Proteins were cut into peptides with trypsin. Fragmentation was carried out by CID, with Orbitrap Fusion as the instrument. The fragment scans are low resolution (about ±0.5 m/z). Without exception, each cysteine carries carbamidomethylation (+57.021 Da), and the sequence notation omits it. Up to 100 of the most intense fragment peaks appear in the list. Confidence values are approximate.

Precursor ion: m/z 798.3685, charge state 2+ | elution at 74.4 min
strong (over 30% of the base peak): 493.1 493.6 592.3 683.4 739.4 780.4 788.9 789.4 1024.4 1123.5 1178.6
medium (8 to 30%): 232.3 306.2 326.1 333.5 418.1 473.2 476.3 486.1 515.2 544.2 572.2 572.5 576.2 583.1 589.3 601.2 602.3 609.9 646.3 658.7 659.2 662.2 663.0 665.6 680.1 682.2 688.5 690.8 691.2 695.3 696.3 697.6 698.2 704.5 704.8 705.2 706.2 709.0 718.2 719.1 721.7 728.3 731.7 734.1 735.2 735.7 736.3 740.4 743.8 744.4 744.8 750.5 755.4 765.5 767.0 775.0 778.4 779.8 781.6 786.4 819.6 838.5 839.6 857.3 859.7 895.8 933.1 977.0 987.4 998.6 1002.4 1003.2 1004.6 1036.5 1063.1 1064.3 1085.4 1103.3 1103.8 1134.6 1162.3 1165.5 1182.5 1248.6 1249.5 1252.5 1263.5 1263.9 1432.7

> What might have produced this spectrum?
ETLEVDAVM(ox)VCTGR
Conf.: 99%

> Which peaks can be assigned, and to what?
232.3 → y2
326.1 → b3-18
473.2 → b4
493.1 → y4
544.2 → a5
572.2 → b5
592.3 → y5
683.4 → y12^2+
739.4 → y6
788.9 → precursor-18^2+
838.5 → y7
857.3 → b8
1004.6 → b9
1024.4 → y9
1085.4 → b10-18
1123.5 → y10
1252.5 → y11
1263.5 → b11